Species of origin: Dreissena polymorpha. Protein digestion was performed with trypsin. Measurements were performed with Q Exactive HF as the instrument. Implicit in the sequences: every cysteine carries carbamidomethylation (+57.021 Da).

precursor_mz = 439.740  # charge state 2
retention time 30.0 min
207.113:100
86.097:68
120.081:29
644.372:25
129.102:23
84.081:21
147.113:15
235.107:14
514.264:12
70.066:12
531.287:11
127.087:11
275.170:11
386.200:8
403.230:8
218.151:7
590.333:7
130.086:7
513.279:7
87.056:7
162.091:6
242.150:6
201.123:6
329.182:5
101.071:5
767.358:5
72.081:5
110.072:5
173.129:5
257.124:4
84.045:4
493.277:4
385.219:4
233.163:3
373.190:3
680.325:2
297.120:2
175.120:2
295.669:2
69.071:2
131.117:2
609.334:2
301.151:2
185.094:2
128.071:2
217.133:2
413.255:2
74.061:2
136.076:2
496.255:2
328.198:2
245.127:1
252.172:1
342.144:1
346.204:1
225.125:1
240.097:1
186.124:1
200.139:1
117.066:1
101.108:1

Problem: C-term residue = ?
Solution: K, that is, lysine.

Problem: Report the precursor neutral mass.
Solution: First m/z − 1.00728, then × 2: 877.465 Da.

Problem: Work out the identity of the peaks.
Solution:
a2	207.113
immonium L/I	86.097
immonium F	120.081
y6	644.372
y1-H2O	129.102
immonium K-NH3	84.081
y1	147.113
b2	235.107
y5-NH3	514.264
y5	531.287
y3	275.170
y4-NH3	386.200
y4	403.230
y2	218.151
y1-NH3	130.086
int. LQ	242.150
y2-NH3	201.123
immonium Q	101.071
int. QQ	257.124
immonium Q-NH3	84.045
y4-H2O	385.219
y2-H2O	200.139
immonium K	101.108

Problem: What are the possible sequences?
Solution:
- SFLQQGAK 0.99

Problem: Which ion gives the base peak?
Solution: Peak at m/z 207.113, assigned a2: the first 2 residues (SF), charge 1+, minus CO.

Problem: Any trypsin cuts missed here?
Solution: No, none.